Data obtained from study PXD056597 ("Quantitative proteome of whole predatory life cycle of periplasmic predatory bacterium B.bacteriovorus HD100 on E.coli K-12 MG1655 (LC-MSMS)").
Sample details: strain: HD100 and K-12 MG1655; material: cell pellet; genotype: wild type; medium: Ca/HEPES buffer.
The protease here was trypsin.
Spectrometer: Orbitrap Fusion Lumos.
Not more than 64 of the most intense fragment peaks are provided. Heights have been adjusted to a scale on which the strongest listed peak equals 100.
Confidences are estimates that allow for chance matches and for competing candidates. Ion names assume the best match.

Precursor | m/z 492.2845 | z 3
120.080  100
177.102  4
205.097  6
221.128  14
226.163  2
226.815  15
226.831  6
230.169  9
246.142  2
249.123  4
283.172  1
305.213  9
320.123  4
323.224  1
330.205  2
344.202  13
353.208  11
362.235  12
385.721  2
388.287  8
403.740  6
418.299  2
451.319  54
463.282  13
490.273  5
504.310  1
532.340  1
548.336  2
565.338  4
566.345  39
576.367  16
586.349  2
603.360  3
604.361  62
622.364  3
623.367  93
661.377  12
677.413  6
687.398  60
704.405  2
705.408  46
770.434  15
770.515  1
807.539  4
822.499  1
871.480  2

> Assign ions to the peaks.
451.319	y1
226.163	y1^2
566.345	y2
623.367	y3
770.434	y4
385.721	y4^2
871.480	y5
362.235	b1
604.361	b3
705.408	b4
548.336	y2-H2O
586.349	b3-H2O
687.398	b4-H2O
463.282	a2
576.367	a3
677.413	a4
177.102	internal FG-CO
205.097	internal FG
221.128	internal TF-CO
249.123	internal TF
320.123	internal FGD
120.080	imm F
305.213	intact tag

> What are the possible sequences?
[+304.2071]-GEITFGDK[+304.2071]
Est. probability: 99%
Runners-up: n/a

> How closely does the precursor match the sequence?
The expected m/z is 492.2848, making the error -0.5 ppm.

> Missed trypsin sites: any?
None were missed.

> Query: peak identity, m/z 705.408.
m/z 705.408, ion b4, the first 4 residues (GEIT), charge 1+.